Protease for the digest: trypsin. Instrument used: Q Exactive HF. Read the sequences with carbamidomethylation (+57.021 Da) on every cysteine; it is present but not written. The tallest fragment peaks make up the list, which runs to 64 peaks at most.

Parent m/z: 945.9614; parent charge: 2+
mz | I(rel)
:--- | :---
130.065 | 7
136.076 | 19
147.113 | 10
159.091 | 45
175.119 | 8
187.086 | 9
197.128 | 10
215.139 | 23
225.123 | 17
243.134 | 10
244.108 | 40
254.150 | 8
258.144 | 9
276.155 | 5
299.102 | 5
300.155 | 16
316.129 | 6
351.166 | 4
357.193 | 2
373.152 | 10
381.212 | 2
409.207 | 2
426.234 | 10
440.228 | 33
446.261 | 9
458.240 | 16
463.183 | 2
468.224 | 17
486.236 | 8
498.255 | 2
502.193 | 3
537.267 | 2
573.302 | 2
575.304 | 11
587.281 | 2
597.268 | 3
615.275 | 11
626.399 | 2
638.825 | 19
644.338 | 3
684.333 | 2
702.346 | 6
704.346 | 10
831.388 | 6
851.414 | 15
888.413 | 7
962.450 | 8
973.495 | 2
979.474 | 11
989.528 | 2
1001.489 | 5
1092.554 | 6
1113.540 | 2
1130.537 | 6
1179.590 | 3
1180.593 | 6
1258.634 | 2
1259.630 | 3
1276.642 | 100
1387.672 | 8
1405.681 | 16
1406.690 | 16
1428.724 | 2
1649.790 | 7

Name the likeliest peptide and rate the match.
  ELGWEPSLQFEEGIEK - 99%

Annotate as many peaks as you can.
147.11 (y1) | 159.09 (imm. W) | 215.14 (a2) | 225.12 (b2-H2O) | 243.13 (b2) | 244.11 (int. GW) | 258.14 (y2-H2O) | 276.16 (y2) | 300.16 (b3) | 316.13 (int. WE) | 357.19 (int. LGW) | 373.15 (int. GWE) | 426.23 (int. PSLQ) | 446.26 (y4) | 458.24 (a4) | 463.18 (int. FEEG) | 468.22 (b4-H2O) | 486.24 (b4) | 573.30 (int. PSLQF) | 575.30 (y5) | 587.28 (a5) | 597.27 (b5-H2O) | 615.28 (b5) | 638.83 (y11 2+) | 702.35 (int. PSLQFE) | 704.35 (y6) | 851.41 (y7) | 962.45 (y8-NH3) | 979.47 (y8) | 1092.55 (y9) | 1179.59 (y10) | 1258.63 (y11-H2O) | 1259.63 (y11-H2O M+1) | 1276.64 (y11) | 1387.67 (y12-H2O) | 1405.68 (y12) | 1406.69 (y12 M+1)